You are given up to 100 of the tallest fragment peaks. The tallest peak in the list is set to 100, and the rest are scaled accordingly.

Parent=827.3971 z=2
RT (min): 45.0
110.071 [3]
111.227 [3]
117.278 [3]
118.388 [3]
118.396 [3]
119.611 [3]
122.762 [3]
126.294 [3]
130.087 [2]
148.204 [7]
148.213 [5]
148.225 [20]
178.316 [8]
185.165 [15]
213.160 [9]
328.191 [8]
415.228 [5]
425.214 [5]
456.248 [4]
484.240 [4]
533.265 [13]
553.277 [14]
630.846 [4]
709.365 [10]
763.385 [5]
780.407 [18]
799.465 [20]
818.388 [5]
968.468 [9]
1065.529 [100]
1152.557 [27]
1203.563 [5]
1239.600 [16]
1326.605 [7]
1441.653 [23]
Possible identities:
#1 LVDSSSPGMAGVGAYSR (prob. 99%)
PTMs: none; Chemical formula: C69H112N20O25S; Monoisotopic mass: 1652.7828 Da; Precursor error: -1.9 ppm; Backbone bonds with an ion: 10 of 16; Observed mass: 1652.780 Da; Stretches of unproven order: L1-V2, G8-M9, G11-V12, G13-A14, Y15-R17
Assigned peaks:
- 425.214: y3 +YSR
- 553.277: y5 +GA
- 709.365: y7 +GV
- 780.407: y8 +A
- 968.468: y10 +GM
- 1065.529: y11 +P
- 533.265: y11(2+)
- 1152.557: y12 +S
- 1239.600: y13 +S
- 1326.605: y14 +S
- 1441.653: y15 +D
- 213.160: b2 +LV
- 328.191: b3 +D
- 415.228: b4 +S
- 763.385: y8-NH3
- 484.240: b5-H2O
- 185.165: a2
- 818.388: precursor-H2O(2+)

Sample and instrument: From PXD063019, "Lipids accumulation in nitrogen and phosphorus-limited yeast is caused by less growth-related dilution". The study's record names Yarrowia lipolytica and Rhodotorula toruloides. Experimental condition: strain: IFO0880; material: cells; method: label-free data-dependent acquisition, Orbitrap Fusion Lumos. The protease used was trypsin. Fragmentation used: HCD.